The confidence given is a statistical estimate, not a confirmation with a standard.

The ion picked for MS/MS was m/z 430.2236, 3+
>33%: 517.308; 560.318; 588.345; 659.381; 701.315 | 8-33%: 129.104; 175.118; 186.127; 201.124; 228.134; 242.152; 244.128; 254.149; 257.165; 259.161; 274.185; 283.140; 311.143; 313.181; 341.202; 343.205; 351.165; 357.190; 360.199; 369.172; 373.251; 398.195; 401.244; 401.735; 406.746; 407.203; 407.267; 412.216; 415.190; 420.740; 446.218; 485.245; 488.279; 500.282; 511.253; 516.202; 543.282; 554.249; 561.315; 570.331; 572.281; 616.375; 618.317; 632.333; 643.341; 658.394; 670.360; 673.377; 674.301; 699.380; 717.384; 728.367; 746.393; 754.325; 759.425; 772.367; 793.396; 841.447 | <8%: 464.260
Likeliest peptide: GKPDSSEASGVVR (prob. 0.99)
Modified residues: none
Calculated mass: 1287.6419 Da
Precursor mass error: +5.5 ppm
Share of listed intensity explained: 35%
Bonds covered: 8 of 12
Precursor neutral mass: 1287.649 Da
Order not shown by the fragments: G1-K2, P3-S5, S9-G10
Fragment assignments: 175.118 [y1]; 274.185 [y2]; 373.251 [y3]; 517.308 [y5]; 259.161 [y5^2]; 588.345 [y6]; 717.384 [y7]; 186.127 [b2]; 485.245 [b5]; 701.315 [b7]; 351.165 [b7^2]; 257.165 [y2-17]; 500.282 [y5-17]; 570.331 [y6-18]; 699.380 [y7-18]; 554.249 [b6-18]; 754.325 [b8-18]; 244.128 [SGV internal]

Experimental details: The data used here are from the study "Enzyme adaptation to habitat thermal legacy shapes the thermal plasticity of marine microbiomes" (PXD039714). Sample conditions: organism: marine sediment microbial community; material: marine sediment proteome. The proteins had been digested by trypsin. Measured on TripleTOF 5600.